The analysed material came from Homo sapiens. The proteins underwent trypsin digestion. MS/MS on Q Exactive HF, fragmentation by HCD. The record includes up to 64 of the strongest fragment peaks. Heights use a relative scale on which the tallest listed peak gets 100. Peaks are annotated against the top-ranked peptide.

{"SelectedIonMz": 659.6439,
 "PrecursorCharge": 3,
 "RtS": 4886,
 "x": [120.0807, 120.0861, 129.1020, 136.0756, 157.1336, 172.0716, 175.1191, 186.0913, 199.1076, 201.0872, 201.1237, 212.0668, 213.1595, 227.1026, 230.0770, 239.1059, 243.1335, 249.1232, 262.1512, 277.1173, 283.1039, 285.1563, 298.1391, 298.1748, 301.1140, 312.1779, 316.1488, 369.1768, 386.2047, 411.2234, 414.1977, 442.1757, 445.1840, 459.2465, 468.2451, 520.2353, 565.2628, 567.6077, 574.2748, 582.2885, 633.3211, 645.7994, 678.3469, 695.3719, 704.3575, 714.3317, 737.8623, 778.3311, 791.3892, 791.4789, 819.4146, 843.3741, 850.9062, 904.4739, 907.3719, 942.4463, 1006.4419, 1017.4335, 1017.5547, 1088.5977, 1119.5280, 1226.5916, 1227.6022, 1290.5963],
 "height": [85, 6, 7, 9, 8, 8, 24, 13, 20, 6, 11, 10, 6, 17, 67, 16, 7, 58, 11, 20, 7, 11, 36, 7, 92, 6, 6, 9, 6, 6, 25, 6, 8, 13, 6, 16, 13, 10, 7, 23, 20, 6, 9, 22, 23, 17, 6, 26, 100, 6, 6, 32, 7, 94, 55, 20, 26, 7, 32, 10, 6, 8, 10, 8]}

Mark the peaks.
120.08 imm(F) | 175.12 y1 | 249.12 a2 | 277.12 b2 | 285.16 LGN internal | 298.14 PEA internal | 312.18 y2 | 411.22 PEAL internal | 445.18 y7-H2O++ | 459.25 y3 | 468.25 PEALG internal | 567.61 y15+++ | 574.27 y4 | 582.29 PEALGN internal | 645.80 y11++ | 714.33 y6-CH4SO | 737.86 y13++ | 778.33 y6 | 843.37 y7-CH4SO | 850.91 y15++ | 907.37 y7 | 942.45 y8-CH4SO | 1006.44 y8 | 1119.53 y9 | 1226.59 y11-CH4SO | 1227.60 y11-CH4SO M+1 | 1290.60 y11

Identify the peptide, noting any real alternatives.
FEPEALGNLVEGM[Oxidation]DFHR [almost certain]